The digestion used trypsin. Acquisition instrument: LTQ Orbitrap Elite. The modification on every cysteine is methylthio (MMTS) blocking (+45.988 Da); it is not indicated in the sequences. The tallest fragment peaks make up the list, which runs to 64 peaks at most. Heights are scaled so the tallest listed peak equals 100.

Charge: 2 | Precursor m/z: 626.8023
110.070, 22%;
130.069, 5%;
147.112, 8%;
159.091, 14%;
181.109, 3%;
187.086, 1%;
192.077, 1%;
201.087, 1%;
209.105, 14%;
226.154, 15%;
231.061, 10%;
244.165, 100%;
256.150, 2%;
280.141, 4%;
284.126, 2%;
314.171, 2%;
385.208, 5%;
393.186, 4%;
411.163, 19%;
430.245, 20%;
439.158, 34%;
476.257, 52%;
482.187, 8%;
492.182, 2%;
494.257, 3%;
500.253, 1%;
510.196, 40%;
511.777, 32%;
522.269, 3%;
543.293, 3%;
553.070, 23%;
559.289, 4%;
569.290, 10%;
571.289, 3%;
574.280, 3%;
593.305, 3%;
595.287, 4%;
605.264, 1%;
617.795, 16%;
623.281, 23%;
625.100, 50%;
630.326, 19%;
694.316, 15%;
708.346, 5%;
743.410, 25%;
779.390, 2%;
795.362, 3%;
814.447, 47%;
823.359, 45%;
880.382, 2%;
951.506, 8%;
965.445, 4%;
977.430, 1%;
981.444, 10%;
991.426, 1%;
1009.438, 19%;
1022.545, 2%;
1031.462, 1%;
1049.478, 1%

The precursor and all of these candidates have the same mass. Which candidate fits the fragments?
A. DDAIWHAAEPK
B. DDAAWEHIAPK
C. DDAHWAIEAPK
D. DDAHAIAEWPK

D, namely DDAHAIAEWPK. In terms of matched b and y ions, the counts are 10 for A, 9 for B, 11 for C and 19 for D.

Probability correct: 0.99
Explained peaks:
immonium H	110.070
y1	147.112
immonium W	159.091
int AH-CO	181.109
int AE	201.087
int AH	209.105
y2-H2O	226.154
b2	231.061
y2	244.165
int AHA	280.141
int IAE	314.171
int AIAE	385.208
a4	411.163
y3	430.245
b4	439.158
y8^2	476.257
b5-H2O	492.182
int IAEW	500.253
b5	510.196
y9^2	511.777
y4	559.289
y10^2	569.290
a6	595.287
b6-H2O	605.264
prec-H2O^2	617.795
b6	623.281
y5	630.326
b7	694.316
y6	743.410
a8	795.362
y7	814.447
b8	823.359
y8	951.506
a9	981.444
b9-H2O	991.426
b9	1009.438
y9	1022.545